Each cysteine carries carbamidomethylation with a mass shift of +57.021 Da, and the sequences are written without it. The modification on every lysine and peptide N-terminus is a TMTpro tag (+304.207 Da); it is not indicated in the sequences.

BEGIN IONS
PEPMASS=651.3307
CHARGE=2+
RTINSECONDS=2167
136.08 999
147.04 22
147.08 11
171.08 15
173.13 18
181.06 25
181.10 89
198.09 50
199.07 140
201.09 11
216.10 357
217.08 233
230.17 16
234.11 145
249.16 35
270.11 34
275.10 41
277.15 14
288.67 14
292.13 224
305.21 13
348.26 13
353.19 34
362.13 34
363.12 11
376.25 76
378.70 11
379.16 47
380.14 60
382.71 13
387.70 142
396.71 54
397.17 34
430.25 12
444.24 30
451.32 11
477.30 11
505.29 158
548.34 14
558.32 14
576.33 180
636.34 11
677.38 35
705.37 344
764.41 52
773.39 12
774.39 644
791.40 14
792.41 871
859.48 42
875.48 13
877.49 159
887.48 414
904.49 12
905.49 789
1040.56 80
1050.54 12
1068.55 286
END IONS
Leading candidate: AEAESLYQS
Confidence in the match: very high
Modifications: only the fixed ones; Chemical formula: C50[13C]7H89N11[15N]2O21; Calculated monoisotopic mass: 1300.6472 Da; Species: Homo sapiens; Observed mass: 1300.647 Da
Labelled peaks: 136.08 Imm-Y, 792.41 b5, 905.49 b6, 774.39 b5-18, 887.48 b6-18, 216.10 y2-18, 705.37 b4, 1068.55 b7, 217.08 y2-17, 292.13 internal YQ, 576.33 b3, 877.49 a6, 505.29 b2, 234.11 y2, 1040.56 a7, 376.25 b1, 380.14 y3-17, 764.41 a5, 379.16 y3-18, 249.16 internal LY-28, 677.38 a4, 397.17 y3, 558.32 b3-18, 548.34 a3, 277.15 internal LY, 348.26 a1, 305.21 tag ion, 1050.54 b7-18, 201.09 internal EA, 477.30 a2

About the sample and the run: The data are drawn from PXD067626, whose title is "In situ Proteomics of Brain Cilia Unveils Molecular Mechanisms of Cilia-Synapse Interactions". Derived from Mus musculus. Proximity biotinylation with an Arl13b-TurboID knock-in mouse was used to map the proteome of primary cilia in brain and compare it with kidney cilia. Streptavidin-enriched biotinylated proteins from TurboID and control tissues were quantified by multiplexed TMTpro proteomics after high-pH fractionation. Experimental condition: extract: streptavidin-enriched biotinylated proteins; fraction: fraction 2. The protease here was trypsin. Fragmentation by HCD.